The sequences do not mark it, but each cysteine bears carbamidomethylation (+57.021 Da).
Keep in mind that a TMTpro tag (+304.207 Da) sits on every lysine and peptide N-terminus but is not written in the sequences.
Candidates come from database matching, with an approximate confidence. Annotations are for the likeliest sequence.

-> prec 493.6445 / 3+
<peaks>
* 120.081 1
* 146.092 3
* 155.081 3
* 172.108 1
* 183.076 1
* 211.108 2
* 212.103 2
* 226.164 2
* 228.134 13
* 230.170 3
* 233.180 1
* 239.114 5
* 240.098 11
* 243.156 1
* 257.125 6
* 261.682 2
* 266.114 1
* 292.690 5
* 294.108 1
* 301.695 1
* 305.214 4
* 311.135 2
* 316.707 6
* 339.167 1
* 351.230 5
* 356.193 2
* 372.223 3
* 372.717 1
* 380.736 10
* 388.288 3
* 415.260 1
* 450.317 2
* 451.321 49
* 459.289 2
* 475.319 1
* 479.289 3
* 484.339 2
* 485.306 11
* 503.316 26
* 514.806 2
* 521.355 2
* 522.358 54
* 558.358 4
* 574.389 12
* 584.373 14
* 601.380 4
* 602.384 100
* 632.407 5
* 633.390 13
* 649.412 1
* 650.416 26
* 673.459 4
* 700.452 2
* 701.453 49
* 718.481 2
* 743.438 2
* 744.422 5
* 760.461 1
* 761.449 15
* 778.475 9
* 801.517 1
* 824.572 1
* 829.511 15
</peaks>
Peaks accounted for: 451.321 is y1, 226.164 is y1++, 522.358 is y2, 261.682 is y2++, 650.416 is y3, 778.475 is y4, 503.316 is b2, 602.384 is b3, 701.453 is b4, 829.511 is b5, 632.407 is y3-H2O, 633.390 is y3-NH3, 760.461 is y4-H2O, 761.449 is y4-NH3, 485.306 is b2-H2O, 584.373 is b3-H2O, 475.319 is a2, 574.389 is a3, 673.459 is a4, 801.517 is a5, 228.134 is internal VQ, 257.125 is internal QQ, 356.193 is internal VQQ, 305.214 is whole tag
Assignment: PTVVQQAK, high
Mods: only the fixed ones
Formula: C54[13C]14H117N13[15N]4O18
Mass error: +0.2 ppm
Intensity explained: 79%
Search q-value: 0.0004
Measured neutral mass: 1477.912 Da

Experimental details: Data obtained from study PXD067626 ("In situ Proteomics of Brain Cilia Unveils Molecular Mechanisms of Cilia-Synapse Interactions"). Biological source: Mus musculus. The sample: extract: streptavidin-enriched biotinylated proteins; fraction: fraction 8. Enzymatic digestion was performed using trypsin. Acquired with HCD fragmentation.